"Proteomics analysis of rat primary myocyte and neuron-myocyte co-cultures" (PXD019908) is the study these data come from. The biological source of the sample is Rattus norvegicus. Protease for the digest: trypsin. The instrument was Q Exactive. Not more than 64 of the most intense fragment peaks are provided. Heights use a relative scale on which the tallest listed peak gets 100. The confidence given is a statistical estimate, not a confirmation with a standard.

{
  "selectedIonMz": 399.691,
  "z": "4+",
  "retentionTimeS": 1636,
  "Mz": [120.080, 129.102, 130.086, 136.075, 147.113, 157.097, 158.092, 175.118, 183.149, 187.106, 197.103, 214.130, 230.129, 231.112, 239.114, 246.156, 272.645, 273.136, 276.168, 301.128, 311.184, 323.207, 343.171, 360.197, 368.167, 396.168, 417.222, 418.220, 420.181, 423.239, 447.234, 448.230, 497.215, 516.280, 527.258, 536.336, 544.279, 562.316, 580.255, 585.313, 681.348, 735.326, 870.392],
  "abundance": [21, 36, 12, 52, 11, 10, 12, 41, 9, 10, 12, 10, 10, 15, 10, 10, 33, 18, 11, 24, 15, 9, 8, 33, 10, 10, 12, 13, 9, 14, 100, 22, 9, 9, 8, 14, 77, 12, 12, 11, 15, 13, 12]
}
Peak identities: 120.080: F immonium | 136.075: Y immonium | 158.092: y(1)-NH3 | 175.118: y(1) | 239.114: int HT | 246.156: y(2) | 272.645: y(5)++ | 273.136: int HY-CO | 301.128: int HY | 343.171: y(3)-NH3 | 360.197: y(3) | 368.167: b(6)-NH3++ | 396.168: b(3)-NH3 | 447.234: y(4) | 497.215: b(4)-NH3 | 527.258: y(5)-NH3 | 544.279: y(5) | 681.348: y(6) | 735.326: b(6)-NH3
Proposed sequence: QFHTTHYHPSNAR
How sure: 99%
Mods: none
Chemical formula: C70H98N24O20
Monoisotopic mass: 1594.7389 Da
Cleavages seen: 6 of 12
Residues whose order the peaks leave open: Q1-Y7